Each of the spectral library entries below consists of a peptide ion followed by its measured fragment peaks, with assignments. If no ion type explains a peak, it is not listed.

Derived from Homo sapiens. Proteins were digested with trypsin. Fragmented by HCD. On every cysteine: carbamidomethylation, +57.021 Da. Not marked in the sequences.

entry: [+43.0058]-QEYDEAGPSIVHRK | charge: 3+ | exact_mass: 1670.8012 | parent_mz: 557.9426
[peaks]
136.076  999 (immonium Y)
604.822  656 (y11(2+))
172.072  594 (b1)
447.269  458 (y8(2+))
893.532  423 (y8)
539.343  410 (y4)
147.113  384 (y1)
482.788  382 (y9(2+))
836.510  345 (y7)
129.102  331 (y1-H2O)
144.077  323 (a1)
418.758  286 (y7(2+))
547.309  274 (y10(2+))
284.088  263 (b2-NH3)
440.273  262 (y3)
538.308  257 (y10-H2O(2+))
750.874  247 (y13(2+))
245.076  245 (internal-DE)
686.356  244 (y12(2+))
130.086  235 (y1-NH3)
101.071  221 (immonium Q)
741.869  156 (y13-H2O(2+))
964.568  156 (y9)
303.214  152 (y2)
739.458  151 (y6)
129.066  133 (internal-AG)
279.098  125 (internal-YD)
652.425  119 (y5)
301.114  115 (b2)
316.114  107 (internal-DEA)
596.319  93 (y11-H2O(2+) iso1)
408.140  89 (internal-EYD)
447.150  88 (b3-NH3)
102.055  85 (immonium E)
110.072  82 (immonium H)
217.082  79 (internal-DE-CO)
595.812  75 (y11-H2O(2+))
438.264  62 (y8-H2O(2+))
390.130  62 (internal-EYD-H2O)
How sure: firm, 99%

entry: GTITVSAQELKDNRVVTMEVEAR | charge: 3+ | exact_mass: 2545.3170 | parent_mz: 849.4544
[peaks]
1038.043  999 (y18(2+))
1138.098  451 (y20(2+))
1087.578  375 (y19(2+))
652.348  373 (y11(2+))
373.212  271 (b4)
246.158  265 (y2)
355.201  264 (b4-H2O)
994.527  261 (y17(2+))
254.152  233 (b3-H2O)
759.402  230 (y20(3+) iso1)
959.003  198 (y16(2+))
759.069  144 (y20(3+))
895.478  137 (y15(2+) iso1)
454.271  136 (b5-H2O)
796.769  119 (y21(3+))
843.790  115 (precursor-NH3(3+))
830.955  114 (y14(2+) iso1)
1243.658  110 (b12)
175.121  108 (y1)
710.367  103 (y12(2+) iso1)
916.455  103 (y8-H2O)
894.972  102 (y15(2+))
1029.536  93 (y18-NH3(2+))
1195.144  81 (y21(2+) iso1)
773.910  81 (y13(2+))
934.468  80 (y8)
830.448  75 (y14(2+))
215.141  73 (internal-TI)
159.078  69 (b2)
950.486  61 (y16-NH3(2+))
709.865  60 (y12(2+))
1129.588  58 (y20-NH3(2+))
835.410  56 (y7)
458.734  55 (y8-H2O(2+))
843.453  55 (precursor-H2O(3+))
472.282  54 (b5)
1194.647  50 (y21(2+))
474.271  45 (y4)
How sure: firm, 99%

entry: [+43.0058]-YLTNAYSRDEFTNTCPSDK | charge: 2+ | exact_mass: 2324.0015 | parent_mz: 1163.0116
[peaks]
446.223  999 (y4)
1154.495  743 (precursor-NH3(2+))
606.255  249 (y5)
147.112  226 (y1)
207.076  202 (b1)
1154.013  161 (precursor-H2O(2+))
262.139  155 (y2)
1719.727  149 (b14)
428.214  137 (y4-H2O)
922.387  136 (y8)
1059.971  132 (y18(2+))
300.119  131 (internal-PSD)
129.102  127 (y1-H2O)
130.086  125 (y1-NH3)
179.081  113 (a1)
320.161  111 (b2)
1403.611  111 (b11)
821.342  97 (y7)
1069.459  96 (y9)
707.299  82 (y6)
349.171  48 (y3)
1256.545  44 (b10)
1198.511  43 (y10)
136.075  38 (immonium Y)
1556.636  37 (y13)
1504.645  37 (b12)
588.237  35 (y5-H2O)
1228.549  34 (a10)
244.128  32 (y2-H2O)
1862.767  31 (b15-NH3)
1012.477  31 (b8)
185.092  30 (internal-PS)
804.317  30 (y7-NH3)
How sure: firm, 99%

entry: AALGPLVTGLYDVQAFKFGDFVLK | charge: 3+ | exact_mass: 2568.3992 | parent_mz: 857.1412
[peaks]
268.165  999 (internal-LGP)
129.102  972 (y1-H2O)
120.081  969 (immonium F)
136.076  867 (immonium Y)
147.113  615 (y1)
260.197  508 (y2)
115.087  450 (a2)
825.450  429 (y7)
130.086  397 (y1-NH3)
506.335  329 (y4)
272.159  326 (internal-TGL)
143.081  303 (b2)
242.150  297 (internal-ALG)
310.211  287 (internal-PLV)
1100.613  277 (y9)
953.544  249 (y8)
974.519  238 (y17(2+))
678.379  223 (y6)
381.250  223 (internal-LGPL)
240.134  221 (internal-VTG-H2O)
101.071  202 (immonium Q)
367.232  179 (internal-GPLV)
1299.714  178 (y11)
313.187  170 (b4)
1282.684  170 (y11-NH3)
320.122  146 (internal-FGD)
256.166  144 (b3)
228.171  144 (a3)
392.183  144 (internal-LYD)
1514.792  138 (y13 iso1)
1513.795  137 (y13)
258.145  131 (internal-VTG)
How sure: firm, 99%